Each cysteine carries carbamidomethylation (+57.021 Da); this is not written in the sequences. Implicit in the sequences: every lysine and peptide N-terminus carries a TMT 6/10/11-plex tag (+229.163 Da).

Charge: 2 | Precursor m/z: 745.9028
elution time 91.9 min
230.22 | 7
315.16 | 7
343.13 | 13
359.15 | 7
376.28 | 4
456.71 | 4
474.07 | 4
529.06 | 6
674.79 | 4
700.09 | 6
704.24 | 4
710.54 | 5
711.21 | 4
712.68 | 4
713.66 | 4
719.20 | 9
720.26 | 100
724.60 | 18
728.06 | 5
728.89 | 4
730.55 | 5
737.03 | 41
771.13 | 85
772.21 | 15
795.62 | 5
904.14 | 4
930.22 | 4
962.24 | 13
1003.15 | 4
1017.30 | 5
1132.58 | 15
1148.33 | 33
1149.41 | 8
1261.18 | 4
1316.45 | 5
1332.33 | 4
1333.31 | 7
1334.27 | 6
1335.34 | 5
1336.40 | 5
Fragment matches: 315.16 is a1 | 343.13 is b1 | 359.15 is y3 | 529.06 is b2 | 737.03 is precursor-H2O++ | 904.14 is b5 | 962.24 is y8 | 1003.15 is b6 | 1132.58 is b7 | 1148.33 is y9 | 1149.41 is y9 isotope | 1316.45 is b9
Candidates:
* IWSQCVELAR | 99%
Intensity explained: 32%
Bonds covered: 6 of 9
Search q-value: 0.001
Protein: Ubiquitin-like modifier-activating enzyme 6 (Uba6, Q8C7R4)
Residues: 695-704
Organism: Mus musculus
Order not shown by the fragments: S3-C5, L8-A9

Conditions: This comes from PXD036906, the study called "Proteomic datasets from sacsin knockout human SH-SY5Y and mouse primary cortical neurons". Source species: Mus musculus. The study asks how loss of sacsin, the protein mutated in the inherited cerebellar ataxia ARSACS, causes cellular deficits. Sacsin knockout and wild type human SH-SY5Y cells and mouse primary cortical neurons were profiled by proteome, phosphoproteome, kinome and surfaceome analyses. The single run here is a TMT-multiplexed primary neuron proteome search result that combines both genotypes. The proteins had been digested by trypsin. The peptide ions were fragmented by CID. The fragment scans are low resolution (about ±0.5 m/z).